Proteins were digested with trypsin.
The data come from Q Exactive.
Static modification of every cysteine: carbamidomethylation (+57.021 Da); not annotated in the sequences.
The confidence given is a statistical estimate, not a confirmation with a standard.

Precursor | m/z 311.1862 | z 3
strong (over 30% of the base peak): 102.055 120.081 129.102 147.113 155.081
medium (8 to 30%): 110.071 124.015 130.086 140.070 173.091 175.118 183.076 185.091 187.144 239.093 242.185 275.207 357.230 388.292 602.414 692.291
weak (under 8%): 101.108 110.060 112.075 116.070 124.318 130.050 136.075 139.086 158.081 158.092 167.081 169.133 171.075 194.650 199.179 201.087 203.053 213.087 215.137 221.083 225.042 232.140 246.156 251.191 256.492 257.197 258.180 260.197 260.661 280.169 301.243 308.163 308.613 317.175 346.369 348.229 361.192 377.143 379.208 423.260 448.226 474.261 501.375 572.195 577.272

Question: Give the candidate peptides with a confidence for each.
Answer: EAETLLKK [high, 99%]

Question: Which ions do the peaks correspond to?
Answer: y1-H2O = 129.102 | y1 = 147.113 | a1 = 102.055 | y2 = 275.207 | y3 = 388.292 | y6-H2O^2+ = 357.230 | a2 = 173.091 | y1-NH3 = 130.086 | b2-H2O = 183.076 | y2-H2O = 257.197 | y4 = 501.375 | y2-NH3 = 258.180 | y4^2+ = 251.191 | b2 = 201.087 | y3^2+ = 194.650 | immonium K = 101.108

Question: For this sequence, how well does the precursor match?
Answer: The m/z should be 311.1868 in theory, so the error is -2.0 ppm.